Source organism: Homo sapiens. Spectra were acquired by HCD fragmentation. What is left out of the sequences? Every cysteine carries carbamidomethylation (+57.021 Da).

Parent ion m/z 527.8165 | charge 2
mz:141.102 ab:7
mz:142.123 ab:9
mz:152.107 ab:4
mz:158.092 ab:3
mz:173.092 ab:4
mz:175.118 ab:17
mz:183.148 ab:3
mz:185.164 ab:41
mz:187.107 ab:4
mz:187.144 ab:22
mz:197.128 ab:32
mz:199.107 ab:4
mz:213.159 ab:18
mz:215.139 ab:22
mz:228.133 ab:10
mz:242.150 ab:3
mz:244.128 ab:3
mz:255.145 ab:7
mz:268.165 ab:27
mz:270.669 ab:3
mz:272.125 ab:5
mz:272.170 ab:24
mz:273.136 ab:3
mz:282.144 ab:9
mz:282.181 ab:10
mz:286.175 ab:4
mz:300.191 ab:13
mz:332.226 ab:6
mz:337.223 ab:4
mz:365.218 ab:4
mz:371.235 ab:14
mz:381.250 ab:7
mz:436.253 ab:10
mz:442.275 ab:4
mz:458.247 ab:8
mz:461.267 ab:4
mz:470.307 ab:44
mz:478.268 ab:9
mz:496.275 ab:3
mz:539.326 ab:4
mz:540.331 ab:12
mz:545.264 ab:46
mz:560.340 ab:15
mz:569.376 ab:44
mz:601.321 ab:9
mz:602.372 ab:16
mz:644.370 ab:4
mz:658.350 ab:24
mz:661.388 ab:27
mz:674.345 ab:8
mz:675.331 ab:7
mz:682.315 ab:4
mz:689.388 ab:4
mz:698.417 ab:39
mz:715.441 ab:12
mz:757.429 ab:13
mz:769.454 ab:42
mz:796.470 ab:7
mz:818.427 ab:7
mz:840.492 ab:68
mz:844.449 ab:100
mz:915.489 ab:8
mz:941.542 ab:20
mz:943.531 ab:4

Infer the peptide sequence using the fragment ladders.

The neutral mass is 1053.618 Da for the 2+ precursor at m/z 527.8165.

Beginning at water plus a proton (19.018), read the y ions from the C-terminus:
y1 175.118: +156.100 = R
y2 272.170: +97.052 = P
y3 371.235: +99.065 = V
y4 470.307: +99.072 = V
y5 569.376: +99.069 = V
y6 698.417: +129.041 = E
y7 769.454: +71.037 = A
y8 840.492: +71.038 = A
y9 941.542: +101.050 = T
Gap from the last y ion to MH+: 113.08 = L/I

The b ladder begins at 1.007 (a proton) and is read from the N-terminus:
b2 215.139: +214.132 = a gap consistent with L/I + T
b3 286.175: +71.036 = A

Peptide: LTAAEVVVPR | calculated mass: 1053.618 Da. The ladders do not distinguish L from I.

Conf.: very strong, 99%
Matched peaks: y1 +R at 175.118; y2 +P at 272.170; y3 +V at 371.235; y4 +V at 470.307; y5 +V at 569.376; y6 +E at 698.417; y7 +A at 769.454; y8 +A at 840.492; y9 +T at 941.542; b2 +LT at 215.139; b3 +A at 286.175; y1-17 at 158.092; y2-17 at 255.145; b2-18 at 197.128; b3-18 at 268.165; a2 at 187.144; internal TA at 173.092; internal TAA at 244.128; internal AAE at 272.125